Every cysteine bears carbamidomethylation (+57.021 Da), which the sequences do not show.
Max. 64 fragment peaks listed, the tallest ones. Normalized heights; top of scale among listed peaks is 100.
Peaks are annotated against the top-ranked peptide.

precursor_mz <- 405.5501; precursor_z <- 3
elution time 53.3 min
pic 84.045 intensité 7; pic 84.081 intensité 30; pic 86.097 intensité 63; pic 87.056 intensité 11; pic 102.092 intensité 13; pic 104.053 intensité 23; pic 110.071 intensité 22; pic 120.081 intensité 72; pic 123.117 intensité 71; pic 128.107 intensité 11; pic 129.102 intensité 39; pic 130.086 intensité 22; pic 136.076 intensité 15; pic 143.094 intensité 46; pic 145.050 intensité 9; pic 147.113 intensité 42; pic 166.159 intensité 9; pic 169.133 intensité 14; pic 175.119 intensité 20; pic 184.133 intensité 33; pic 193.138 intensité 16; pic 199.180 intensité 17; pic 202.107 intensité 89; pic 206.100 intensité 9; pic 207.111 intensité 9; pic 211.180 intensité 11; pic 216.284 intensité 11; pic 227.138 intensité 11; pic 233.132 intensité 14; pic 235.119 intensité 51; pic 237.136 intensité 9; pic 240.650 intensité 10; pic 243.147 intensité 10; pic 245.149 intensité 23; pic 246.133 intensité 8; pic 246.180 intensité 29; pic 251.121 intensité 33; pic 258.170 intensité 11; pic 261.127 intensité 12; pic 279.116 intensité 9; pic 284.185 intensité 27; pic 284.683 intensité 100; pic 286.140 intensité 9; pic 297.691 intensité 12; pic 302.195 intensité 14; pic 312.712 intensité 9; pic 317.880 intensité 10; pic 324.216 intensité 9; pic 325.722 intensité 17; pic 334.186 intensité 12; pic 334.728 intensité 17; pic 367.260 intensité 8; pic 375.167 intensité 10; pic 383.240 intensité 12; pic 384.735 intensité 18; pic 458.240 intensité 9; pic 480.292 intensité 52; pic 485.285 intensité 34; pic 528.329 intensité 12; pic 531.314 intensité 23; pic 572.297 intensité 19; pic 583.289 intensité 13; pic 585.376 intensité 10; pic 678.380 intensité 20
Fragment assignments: 147.11 (y(1)) | 246.18 (y(2)) | 383.24 (y(3)) | 480.29 (y(4)) | 240.65 (y(4)++) | 261.13 (b(2)) | 375.17 (b(3)) | 129.10 (y(1)-H2O) | 130.09 (y(1)-NH3) | 458.24 (b(4)-CH4SO) | 233.13 (a(2)) | 334.19 (internal-VPH) | 84.08 (imm. K-NH3) | 86.10 (imm. L/I) | 87.06 (imm. N) | 104.05 (imm. M) | 110.07 (imm. H) | 120.08 (imm. F)
Proposed sequence: M(ox)LNFNVPHVK [firm, 99%]
PTMs: oxidation on M1
Formula: C55H87N15O14S
Precursor error: +0.6 ppm
Explained intensity: 33%
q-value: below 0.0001
Taxon: Mus musculus
Observed mass: 1213.628 Da
Order not fixed by the main ion series: M1-L2, F4-V6

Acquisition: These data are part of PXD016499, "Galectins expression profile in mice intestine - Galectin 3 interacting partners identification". Derived from Mus musculus. The sample: strain: C57BL/6; material: jejunum enterocytes. Proteins were subjected to digestion with trypsin. Fragmentation was done with HCD.